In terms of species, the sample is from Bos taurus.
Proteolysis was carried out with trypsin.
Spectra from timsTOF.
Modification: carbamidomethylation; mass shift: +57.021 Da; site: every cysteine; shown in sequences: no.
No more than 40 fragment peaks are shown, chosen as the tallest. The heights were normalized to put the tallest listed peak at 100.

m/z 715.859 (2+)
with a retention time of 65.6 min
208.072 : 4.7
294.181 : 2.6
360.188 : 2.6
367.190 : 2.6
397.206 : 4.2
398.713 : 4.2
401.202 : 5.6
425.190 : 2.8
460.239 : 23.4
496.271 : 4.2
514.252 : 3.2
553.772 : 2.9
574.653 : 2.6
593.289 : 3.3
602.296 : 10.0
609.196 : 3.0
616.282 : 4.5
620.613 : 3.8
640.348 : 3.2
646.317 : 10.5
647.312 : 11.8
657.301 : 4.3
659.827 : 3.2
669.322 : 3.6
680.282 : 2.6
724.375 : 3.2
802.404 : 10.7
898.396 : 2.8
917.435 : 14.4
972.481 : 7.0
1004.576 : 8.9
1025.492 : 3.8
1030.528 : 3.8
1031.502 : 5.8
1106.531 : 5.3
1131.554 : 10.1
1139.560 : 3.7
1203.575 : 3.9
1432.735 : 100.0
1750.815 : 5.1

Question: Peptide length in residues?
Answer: Its length is 13 residues.

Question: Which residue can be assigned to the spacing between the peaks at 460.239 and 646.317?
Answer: The residue mass of tryptophan (W) is 186.079, which matches the gap of 186.078.

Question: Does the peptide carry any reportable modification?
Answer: No, nothing to report.

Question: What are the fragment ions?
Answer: y4 460.24 | y5 +W 646.32 | y7 +GV 802.40 | y8 +D 917.44 | y9 +L 1030.53 | y10 +T 1131.55 | b4 401.20 | b5-H2O 496.27

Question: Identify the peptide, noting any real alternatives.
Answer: AEVTLDGVWPTDK
How sure: 0.99
Alternative assignments: -

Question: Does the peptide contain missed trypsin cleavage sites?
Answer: No.

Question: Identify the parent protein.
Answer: Nuclear pore complex protein Nup98-Nup96 (NUP98, E1BCV4), residues 801 to 813.

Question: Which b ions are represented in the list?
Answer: b4.